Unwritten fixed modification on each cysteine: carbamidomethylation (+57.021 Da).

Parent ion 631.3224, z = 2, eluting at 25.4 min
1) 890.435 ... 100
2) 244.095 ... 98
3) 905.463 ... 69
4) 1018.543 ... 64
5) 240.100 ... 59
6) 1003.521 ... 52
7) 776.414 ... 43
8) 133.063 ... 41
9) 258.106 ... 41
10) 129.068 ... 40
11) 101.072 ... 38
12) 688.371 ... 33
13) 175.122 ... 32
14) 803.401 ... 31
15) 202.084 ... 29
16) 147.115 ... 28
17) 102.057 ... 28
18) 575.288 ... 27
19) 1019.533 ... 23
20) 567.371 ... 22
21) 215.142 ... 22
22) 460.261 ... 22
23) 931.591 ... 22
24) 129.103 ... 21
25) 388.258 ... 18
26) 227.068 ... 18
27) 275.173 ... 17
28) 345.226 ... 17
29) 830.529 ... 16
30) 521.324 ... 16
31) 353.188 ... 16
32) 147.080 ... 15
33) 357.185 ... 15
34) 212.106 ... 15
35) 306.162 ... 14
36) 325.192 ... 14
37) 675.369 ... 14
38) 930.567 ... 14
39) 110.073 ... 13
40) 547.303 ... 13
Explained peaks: 101.072 = Imm-Q | 102.057 = Imm-E | 175.122 = y1 | 227.068 = b2-17 | 244.095 = b2 | 306.162 = y2 | 357.185 = b3 | 547.303 = y4 | 675.369 = y5 | 776.414 = y6 | 905.463 = y7 | 1018.543 = y8
Top candidate: DQIETQQLMR (confidence 99%)
Error: +13.5 ppm
Share of listed intensity explained: 36%
Bond coverage: 7 of 9
Observed mass: 1260.630 Da
Specificity: one end was not made by the enzyme

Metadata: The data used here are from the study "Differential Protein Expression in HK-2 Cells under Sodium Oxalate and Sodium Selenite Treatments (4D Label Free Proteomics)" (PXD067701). The sample is from Homo sapiens. Sample conditions: strain: HK-2; material: cells; treatment: sodium oxalate. Digestion protease: trypsin. Mass spectrometer Q Exactive, fragmentation HCD.